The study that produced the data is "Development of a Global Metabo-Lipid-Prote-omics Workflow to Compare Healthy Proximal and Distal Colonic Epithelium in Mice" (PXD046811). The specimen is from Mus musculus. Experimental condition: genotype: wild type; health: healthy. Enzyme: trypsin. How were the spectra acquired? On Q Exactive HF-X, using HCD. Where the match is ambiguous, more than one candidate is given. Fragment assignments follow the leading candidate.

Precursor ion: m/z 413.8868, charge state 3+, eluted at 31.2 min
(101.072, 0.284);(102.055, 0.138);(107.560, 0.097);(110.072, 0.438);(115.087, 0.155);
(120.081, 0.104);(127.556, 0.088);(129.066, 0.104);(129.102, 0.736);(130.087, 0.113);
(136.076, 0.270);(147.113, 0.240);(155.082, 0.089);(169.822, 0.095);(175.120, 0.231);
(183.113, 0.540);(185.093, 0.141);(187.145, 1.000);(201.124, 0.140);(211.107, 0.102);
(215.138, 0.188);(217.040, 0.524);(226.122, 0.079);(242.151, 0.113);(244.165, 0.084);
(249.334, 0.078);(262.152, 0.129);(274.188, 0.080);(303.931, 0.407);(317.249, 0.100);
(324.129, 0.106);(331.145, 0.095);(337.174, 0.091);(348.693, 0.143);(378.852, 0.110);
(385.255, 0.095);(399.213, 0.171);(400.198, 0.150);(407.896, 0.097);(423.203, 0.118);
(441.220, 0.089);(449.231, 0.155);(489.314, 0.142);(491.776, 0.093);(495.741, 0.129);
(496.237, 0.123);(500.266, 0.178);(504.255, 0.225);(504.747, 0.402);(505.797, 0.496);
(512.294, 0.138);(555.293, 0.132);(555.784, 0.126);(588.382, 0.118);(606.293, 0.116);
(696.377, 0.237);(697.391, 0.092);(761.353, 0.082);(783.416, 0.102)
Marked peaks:
ion	m/z
immonium Q	101.072
immonium H	110.072
y1	175.120
a2	187.145
b2	215.138
y2	262.152
y6^2	348.693
y3	399.213
y8^2	449.231
y9-H2O^2	504.255
y9-NH3^2	504.747
y4	512.294
y6	696.377
y7	783.416
Rank 1: TLQNSPSLHSR [99%]
Calculated mass: 1238.6367 Da | Mass error: +1.5 ppm | Explained intensity: 34% | Bonds covered: 8 of 10 | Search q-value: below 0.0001 | Protein's organism: Mus musculus